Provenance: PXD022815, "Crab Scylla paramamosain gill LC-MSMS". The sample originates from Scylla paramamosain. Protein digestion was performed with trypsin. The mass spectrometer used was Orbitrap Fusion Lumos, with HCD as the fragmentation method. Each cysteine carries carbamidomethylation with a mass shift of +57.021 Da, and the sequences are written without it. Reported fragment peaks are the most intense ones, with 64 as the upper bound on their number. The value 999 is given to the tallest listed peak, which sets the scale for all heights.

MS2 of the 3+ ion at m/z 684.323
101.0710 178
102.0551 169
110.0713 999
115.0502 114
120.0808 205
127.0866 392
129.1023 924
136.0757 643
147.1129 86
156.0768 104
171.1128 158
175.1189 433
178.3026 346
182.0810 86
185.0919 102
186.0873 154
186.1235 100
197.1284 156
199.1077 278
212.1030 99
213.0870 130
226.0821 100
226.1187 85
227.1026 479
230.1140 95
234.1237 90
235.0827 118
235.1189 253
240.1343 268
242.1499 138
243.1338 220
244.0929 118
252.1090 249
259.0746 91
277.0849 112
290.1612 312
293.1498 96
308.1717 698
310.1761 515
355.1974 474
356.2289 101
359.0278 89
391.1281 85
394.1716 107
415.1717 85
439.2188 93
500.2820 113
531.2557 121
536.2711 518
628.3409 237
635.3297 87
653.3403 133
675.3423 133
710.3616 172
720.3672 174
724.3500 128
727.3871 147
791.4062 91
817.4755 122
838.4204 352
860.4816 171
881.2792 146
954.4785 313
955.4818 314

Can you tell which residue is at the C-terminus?
Tyrosine, symbol Y.

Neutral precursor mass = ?
2049.947 Da; that is (m/z − 1.00728) times 3.

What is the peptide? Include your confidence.
AVHPTFGQM[+15.9949]ENVSTPEKY
Confidence in the match: 99%

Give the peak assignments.
immonium H at 110.0713 | b3 at 308.1717 | immonium Y at 136.0757 | y4 at 536.2711 | y2 at 310.1761 | int. PEK at 355.1974 | b8 at 838.4204 | b3-H2O at 290.1612 | immonium F at 120.0808 | immonium Q at 101.0710 | b7 at 710.3616 | immonium E at 102.0551 | b2 at 171.1128 | b6 at 653.3403 | y6 at 724.3500 | int. PTFGQ at 531.2557 | y2-NH3 at 293.1498 | y3 at 439.2188 | b6-H2O at 635.3297 | y1 at 182.0810 | int. M[+15.9949]EN at 391.1281

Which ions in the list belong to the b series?
b2, b3, b6, b7 and b8.

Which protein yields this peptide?
Heat shock protein family member (D2DSH1), residues 93 to 110.

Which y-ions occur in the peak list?
y1, y2, y3, y4 and y6.

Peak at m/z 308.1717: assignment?
Ion b3 is the peak at m/z 308.1717: the first 3 residues (AVH), charge 1+.